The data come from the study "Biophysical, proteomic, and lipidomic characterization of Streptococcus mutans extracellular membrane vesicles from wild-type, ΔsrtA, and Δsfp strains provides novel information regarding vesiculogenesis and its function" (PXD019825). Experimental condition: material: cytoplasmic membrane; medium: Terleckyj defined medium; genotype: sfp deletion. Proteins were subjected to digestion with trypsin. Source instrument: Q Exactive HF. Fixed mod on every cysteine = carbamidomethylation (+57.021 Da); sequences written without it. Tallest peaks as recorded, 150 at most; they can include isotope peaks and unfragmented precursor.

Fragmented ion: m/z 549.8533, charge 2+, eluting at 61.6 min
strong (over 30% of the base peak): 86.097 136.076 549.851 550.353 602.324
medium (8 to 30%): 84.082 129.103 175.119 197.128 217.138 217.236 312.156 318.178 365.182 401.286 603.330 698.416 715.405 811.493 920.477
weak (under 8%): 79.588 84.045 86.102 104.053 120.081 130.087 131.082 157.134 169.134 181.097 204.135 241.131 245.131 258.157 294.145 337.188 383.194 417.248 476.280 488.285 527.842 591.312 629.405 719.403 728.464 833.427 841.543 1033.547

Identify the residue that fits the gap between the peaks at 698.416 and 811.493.
Measured gap 113.077 versus residue mass 113.084: a match to leucine or isoleucine (L/I).

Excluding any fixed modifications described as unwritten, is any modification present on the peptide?
No modifications to list.

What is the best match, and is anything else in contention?
TRLVLDLIR, probability 0.99

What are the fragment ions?
y1 175.12
y3 401.29
y5 629.41
y6 728.46
y7 841.54
b2 258.16
b6 698.42
b7 811.49
b2-NH3 241.13
p²⁺ 549.85
immonium L/I 86.10
p²⁺+i 550.35

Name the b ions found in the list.
b2, b6 and b7.

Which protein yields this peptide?
Large ribosomal subunit protein uL22 (rplV, Q8DS19), residues 21 to 29.

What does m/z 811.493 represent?
The peak at m/z 811.493 belongs to b7, i.e. the first 7 residues (TRLVLDL), charge 1+.